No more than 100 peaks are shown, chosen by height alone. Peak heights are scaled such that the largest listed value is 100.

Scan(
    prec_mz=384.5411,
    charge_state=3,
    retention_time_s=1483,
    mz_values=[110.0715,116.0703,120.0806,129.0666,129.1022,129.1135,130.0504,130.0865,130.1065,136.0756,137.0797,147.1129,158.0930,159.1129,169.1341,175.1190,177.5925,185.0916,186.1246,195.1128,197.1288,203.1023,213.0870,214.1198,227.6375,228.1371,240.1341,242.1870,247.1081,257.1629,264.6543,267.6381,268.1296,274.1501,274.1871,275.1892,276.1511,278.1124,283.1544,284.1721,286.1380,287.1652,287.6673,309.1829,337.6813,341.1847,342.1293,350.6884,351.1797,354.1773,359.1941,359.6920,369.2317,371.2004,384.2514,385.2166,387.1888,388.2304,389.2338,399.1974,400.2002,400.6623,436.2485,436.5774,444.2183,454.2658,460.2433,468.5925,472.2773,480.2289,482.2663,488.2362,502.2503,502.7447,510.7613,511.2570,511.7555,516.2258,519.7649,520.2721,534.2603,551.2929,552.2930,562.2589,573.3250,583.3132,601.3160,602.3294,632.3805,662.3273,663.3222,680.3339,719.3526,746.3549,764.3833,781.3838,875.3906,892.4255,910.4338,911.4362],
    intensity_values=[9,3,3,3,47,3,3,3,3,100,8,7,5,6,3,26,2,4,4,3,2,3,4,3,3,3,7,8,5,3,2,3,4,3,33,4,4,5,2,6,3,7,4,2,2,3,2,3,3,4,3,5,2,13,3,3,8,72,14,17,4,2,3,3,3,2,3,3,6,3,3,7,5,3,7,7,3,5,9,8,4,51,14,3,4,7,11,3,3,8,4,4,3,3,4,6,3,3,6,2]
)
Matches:
* LKETEYNVR (99%)
Mods: none
Chemical formula: C50H82N14O17
Calculated monoisotopic mass: 1150.5982 Da
Precursor mass error: +2.8 ppm
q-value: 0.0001
From protein: Arginase-1 (Arg1, P07824)
Species: Rattus norvegicus
Explained peaks: Imm-R (129.1135); Imm-Y (136.0756); Imm-Y M+1 (137.0797); y1-NH3 (158.0930); y1 (175.1190); int(NV-CO) (186.1246); int(NV) (214.1198); b4-H2O^2 (227.6375); b2 (242.1870); y2-NH3 (257.1629); y4-NH3^2 (267.6381); y2 (274.1871); y2 M+1 (275.1892); y4^2 (276.1511); int(YN) (278.1124); int(KET-H2O) (341.1847); int(KET) (359.1941); y3-NH3 (371.2004); y3 (388.2304); y3 M+1 (389.2338); b4-H2O (454.2658); b4 (472.2773); int(KETE) (488.2362); y8-H2O^2 (510.7613); y8^2 (519.7649); y4 (551.2929); y4 M+1 (552.2930); a5 (573.3250); b5-H2O (583.3132); b5 (601.3160); y5-H2O (662.3273); y5 (680.3339); b6 (764.3833); y6 (781.3838); y7 (910.4338); y7 M+1 (911.4362)

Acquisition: Sampled organism(s): Rattus norvegicus. Experimental condition: strain: BXH6 recombinant inbred; material: liver; genotype: Tuft1 nonsense mutant. The proteins underwent trypsin digestion. The fragmentation method was HCD, and the measurements were made on Orbitrap Exploris 480.